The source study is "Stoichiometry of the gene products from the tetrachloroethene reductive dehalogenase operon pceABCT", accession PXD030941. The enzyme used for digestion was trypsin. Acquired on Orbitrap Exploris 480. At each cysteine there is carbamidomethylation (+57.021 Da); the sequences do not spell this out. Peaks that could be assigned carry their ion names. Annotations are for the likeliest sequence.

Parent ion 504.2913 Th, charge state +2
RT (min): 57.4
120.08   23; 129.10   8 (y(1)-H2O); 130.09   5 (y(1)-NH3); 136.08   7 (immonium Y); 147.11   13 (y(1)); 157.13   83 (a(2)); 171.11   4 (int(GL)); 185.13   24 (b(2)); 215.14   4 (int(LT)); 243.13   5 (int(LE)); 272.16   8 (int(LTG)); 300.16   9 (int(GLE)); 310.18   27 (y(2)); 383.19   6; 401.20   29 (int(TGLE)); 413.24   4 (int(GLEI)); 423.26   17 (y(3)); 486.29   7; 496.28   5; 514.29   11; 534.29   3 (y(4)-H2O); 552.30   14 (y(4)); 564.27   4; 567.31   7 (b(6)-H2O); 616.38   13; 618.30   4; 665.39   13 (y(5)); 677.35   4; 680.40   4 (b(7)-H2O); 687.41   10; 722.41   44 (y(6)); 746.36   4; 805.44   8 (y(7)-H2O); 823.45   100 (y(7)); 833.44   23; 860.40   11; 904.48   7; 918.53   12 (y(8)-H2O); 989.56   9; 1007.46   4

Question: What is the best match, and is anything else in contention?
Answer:
#1 ALTGLEIYK (secure)